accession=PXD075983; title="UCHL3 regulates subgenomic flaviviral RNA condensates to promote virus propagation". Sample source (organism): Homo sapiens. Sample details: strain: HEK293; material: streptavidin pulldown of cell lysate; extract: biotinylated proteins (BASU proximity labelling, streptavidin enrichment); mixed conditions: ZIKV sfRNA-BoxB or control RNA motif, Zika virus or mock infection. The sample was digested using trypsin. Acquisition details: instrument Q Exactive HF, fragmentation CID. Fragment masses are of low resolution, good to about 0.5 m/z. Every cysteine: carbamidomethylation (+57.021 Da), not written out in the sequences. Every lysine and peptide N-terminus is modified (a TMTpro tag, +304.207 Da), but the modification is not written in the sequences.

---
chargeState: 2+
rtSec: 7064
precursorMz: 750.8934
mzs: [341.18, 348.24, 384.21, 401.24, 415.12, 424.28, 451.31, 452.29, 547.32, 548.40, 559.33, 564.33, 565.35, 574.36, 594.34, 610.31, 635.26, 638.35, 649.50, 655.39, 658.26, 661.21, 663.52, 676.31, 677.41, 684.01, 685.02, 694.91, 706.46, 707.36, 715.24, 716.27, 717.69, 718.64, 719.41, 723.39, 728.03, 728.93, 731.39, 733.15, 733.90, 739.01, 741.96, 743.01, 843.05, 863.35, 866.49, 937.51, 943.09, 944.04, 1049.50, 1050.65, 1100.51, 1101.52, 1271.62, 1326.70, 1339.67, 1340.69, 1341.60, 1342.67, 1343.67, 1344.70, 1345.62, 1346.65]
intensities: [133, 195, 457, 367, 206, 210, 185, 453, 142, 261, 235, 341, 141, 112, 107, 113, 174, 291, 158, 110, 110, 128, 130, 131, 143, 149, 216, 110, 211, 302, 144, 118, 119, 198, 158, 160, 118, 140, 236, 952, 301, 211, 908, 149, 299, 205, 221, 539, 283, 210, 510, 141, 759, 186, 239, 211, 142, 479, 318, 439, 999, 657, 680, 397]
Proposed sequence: FWDLAYPER (confidence 99%)
Mods: only the fixed ones | Calculated monoisotopic mass: 1499.7734 Da | From protein: Phosphoinositide 3-kinase regulatory subunit 4 (PIK3R4, Q99570) | Position in protein: 1267-1275 | Taxon: Homo sapiens
Explained peaks:
ion	m/z
y(3)	401.24
y(4)	564.33
y(5)	635.26
y(7)	863.35
y(8)	1049.50
b(1)	452.29
b(2)	638.35
b(4)	866.49
b(5)	937.51
b(6)	1100.51
b(8)	1326.70
y(3)-NH3	384.21
y(6)-NH3	731.39
a(1)	424.28
a(2)	610.31
parent-H2O^2	741.96
y(4) M+1	565.35
y(8) M+1	1050.65
b(6) M+1	1101.52